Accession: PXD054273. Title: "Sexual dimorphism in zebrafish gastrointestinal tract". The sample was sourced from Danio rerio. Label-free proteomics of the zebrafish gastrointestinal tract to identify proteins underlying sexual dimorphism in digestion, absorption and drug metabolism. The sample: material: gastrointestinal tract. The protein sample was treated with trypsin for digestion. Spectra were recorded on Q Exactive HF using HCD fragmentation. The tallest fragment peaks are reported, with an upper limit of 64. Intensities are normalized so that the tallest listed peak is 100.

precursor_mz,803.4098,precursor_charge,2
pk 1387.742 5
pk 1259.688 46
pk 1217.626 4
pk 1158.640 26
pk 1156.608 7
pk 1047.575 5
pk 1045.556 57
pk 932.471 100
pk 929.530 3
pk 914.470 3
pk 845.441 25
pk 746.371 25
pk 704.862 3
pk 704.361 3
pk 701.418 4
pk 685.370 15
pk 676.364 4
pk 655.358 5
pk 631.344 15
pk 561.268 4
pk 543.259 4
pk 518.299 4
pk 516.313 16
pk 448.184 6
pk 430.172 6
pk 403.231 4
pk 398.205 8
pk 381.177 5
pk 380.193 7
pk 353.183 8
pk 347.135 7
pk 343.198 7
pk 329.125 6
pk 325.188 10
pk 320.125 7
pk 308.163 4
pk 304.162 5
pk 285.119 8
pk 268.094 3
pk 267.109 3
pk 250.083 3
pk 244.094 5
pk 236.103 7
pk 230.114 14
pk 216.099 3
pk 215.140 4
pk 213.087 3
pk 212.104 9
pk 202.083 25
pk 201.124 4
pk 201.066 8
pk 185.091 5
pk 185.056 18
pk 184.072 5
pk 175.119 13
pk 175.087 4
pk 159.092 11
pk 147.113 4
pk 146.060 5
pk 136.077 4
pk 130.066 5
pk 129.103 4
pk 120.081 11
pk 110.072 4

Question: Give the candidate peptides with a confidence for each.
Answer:
1. W(+31.99)QTLLSVDDLVER 0.90

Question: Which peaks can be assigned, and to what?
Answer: 159.092 = W immonium; 175.119 = y1; 201.124 = internal LS; 212.104 = internal QT-H2O; 215.140 = internal TL; 230.114 = internal QT; 304.162 = y2; 325.188 = internal QTL-H2O; 329.125 = b2-H2O; 343.198 = internal QTL; 347.135 = b2; 403.231 = y3; 430.172 = b3-H2O; 448.184 = b3; 516.313 = y4; 543.259 = b4-H2O; 561.268 = b4; 631.344 = y5; 685.370 = y12-H2O^2; 746.371 = y6; 845.441 = y7; 932.471 = y8; 1045.556 = y9; 1158.640 = y10; 1259.688 = y11; 1387.742 = y12

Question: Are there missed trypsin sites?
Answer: No missed cleavages.

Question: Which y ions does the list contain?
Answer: y1, y2, y3, y4, y5, y6, y7, y8, y9, y10, y11 and y12.

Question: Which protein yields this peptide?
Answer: N-acetylglucosamine-6-sulfatase (gnsb, A0A0R4IMG2), residues 278 to 290.

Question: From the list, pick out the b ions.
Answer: b2, b3 and b4.